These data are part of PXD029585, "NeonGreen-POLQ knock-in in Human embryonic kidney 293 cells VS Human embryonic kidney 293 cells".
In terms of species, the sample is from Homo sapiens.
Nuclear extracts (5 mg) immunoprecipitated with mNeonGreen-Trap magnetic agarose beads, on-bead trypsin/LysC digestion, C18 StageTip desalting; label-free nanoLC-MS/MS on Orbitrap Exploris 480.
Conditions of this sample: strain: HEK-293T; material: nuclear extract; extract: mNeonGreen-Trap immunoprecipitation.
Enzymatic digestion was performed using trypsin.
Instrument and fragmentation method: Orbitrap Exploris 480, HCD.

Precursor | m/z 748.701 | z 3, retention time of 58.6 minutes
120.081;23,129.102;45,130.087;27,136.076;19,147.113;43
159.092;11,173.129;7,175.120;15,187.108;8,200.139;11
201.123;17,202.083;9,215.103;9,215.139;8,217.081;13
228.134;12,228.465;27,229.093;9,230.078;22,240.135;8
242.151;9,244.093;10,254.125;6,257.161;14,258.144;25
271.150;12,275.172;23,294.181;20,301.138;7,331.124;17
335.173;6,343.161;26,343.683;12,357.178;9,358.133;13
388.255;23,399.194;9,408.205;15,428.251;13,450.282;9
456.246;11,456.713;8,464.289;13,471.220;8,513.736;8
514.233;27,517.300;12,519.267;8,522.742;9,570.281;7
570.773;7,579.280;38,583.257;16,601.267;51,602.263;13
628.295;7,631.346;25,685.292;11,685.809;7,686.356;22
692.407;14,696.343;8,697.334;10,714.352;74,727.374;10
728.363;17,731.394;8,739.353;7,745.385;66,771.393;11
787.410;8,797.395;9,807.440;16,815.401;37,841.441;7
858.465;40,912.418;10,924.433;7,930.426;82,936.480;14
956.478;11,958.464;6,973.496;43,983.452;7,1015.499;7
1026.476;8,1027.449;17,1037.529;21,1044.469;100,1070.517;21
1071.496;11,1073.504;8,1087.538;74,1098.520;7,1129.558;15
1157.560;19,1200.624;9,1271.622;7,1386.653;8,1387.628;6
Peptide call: NRENSLTDNLNDLNNELQK (0.99)
Intensity explained: 77%
Cleavages seen: 16 of 18
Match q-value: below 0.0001
From protein: Centrosomal protein of 290 kDa (CEP290, O15078)
Protein positions: 1810-1828
Neutral mass: 2243.081 Da
Stretches of unproven order: N1-R2, E3-N4
Peak assignments: 129.102 y1-18; 130.087 y1-17; 147.113 y1; 173.129 internal SL-28; 200.139 internal NL-28; 201.123 internal SL; 202.083 internal NS; 215.139 internal LT; 217.081 internal TD; 228.134 internal NL; 229.093 internal NN; 230.078 internal DN; 242.151 internal LQ; 244.093 internal EN; 254.125 b2-17; 257.161 y2-18; 258.144 y2-17; 271.150 b2; 275.172 y2; 301.138 b5^2+; 331.124 internal ENS; 343.161 internal DNL; 357.178 internal NEL; 388.255 y3; 399.194 b7-18^2+; 408.205 b7^2+; 456.246 internal LNDL; 456.713 b8-18^2+; 471.220 internal LNNE; 513.736 b9-18^2+; 514.233 b4; 517.300 y4; 522.742 b9^2+; 570.281 b10-18^2+; 570.773 b10-17^2+; 579.280 b10^2+; 583.257 b5-18; 601.267 b5; 631.346 y5; 685.292 b12-17^2+; 686.356 a6; 696.343 b6-18; 697.334 b6-17; 714.352 b6; 727.374 y6-18; 728.363 y6-17; 745.385 y6; 787.410 a7; 797.395 b7-18; 815.401 b7; 841.441 y7-17; 858.465 y7; 912.418 b8-18; 930.426 b8; 956.478 y8-17; 973.496 y8; 1026.476 b9-18; 1027.449 b9-17; 1044.469 b9; 1070.517 y9-17; 1087.538 y9; 1129.558 a10; 1157.560 b10; 1200.624 y10